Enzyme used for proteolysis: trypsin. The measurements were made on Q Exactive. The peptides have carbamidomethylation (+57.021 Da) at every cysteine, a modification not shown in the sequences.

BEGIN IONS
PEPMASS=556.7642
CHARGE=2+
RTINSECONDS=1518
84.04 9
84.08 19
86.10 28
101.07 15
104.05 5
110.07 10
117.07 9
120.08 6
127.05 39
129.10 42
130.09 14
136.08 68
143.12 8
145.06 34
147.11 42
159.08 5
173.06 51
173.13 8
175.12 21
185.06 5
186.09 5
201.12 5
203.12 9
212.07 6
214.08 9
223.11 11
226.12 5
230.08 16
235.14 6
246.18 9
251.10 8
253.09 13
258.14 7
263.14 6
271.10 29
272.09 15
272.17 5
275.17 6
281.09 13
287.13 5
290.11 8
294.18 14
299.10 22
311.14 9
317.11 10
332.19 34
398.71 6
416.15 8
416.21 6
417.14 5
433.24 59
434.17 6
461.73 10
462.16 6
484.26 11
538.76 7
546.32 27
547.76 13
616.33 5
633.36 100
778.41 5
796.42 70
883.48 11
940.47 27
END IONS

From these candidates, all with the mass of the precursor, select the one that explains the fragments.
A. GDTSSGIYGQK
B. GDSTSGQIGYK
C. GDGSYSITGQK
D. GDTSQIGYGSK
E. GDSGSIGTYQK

Select C (GDGSYSITGQK). Count the b and y ions that match: 5 for A, 3 for B, 12 for C, 3 for D and 7 for E.

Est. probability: 99%
Peak labels: 84.04 -> imm. Q-17; 84.08 -> imm. K-17; 86.10 -> imm. L/I; 101.07 -> imm. Q; 129.10 -> y1-18; 130.09 -> y1-17; 136.08 -> imm. Y; 145.06 -> a2; 147.11 -> y1; 159.08 -> internal TG; 173.06 -> b2; 173.13 -> internal SI-28; 186.09 -> internal GQ; 201.12 -> internal SI; 212.07 -> b3-18; 223.11 -> internal SY-28; 230.08 -> b3; 251.10 -> internal SY; 258.14 -> y2-17; 275.17 -> y2; 287.13 -> internal TGQ; 299.10 -> b4-18; 317.11 -> b4; 332.19 -> y3; 398.71 -> y7^2; 416.21 -> y4-17; 433.24 -> y4; 461.73 -> y9-18^2; 462.16 -> b5-18; 546.32 -> y5; 547.76 -> precursor-18^2; 616.33 -> y6-17; 633.36 -> y6; 778.41 -> y7-18; 796.42 -> y7; 940.47 -> y9